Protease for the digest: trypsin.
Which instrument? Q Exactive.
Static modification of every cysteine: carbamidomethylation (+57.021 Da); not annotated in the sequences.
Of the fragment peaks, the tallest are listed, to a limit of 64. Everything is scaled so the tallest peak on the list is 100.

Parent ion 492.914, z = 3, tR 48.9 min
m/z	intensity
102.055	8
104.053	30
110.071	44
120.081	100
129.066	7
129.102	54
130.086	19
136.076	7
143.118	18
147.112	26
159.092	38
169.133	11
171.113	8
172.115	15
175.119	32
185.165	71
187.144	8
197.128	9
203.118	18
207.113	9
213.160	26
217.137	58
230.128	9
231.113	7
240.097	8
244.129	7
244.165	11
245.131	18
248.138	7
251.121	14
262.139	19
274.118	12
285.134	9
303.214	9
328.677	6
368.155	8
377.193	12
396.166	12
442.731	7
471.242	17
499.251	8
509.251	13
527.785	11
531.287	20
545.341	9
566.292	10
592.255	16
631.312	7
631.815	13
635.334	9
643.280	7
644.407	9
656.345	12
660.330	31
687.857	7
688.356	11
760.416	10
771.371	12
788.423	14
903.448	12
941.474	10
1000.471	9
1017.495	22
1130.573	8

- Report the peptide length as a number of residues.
  Its length is 13 residues.

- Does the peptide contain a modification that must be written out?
  No.

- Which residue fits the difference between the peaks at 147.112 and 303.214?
  A difference of 156.102 is observed; it matches arginine (R), residue mass 156.101.

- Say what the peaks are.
  * 147.112 = y1 +K
* 303.214 = y2 +R
* 656.345 = y5 +THD
* 328.677 = y5^2
* 771.371 = y6 +D
* 442.731 = y7^2 +L
* 941.474 = y8 +G
* 471.242 = y8^2
* 527.785 = y9^2 +L
* 129.102 = y1-18
* 130.086 = y1-17
* 274.118 = b3-18
* 104.053 = Imm-M
* 110.071 = Imm-H
* 120.081 = Imm-F

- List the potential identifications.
  GSFMLGLDTHDRK
Certainty: near certain
Close rivals: none

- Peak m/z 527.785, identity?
  The ion y9^2 accounts for m/z 527.785: the last 9 residues (LGLDTHDRK), charge 2+.

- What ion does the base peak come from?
  mz=120.081; ion=Imm-F; description=the immonium ion of phenylalanine

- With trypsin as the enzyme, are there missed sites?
  Missed sites: 1, after R12.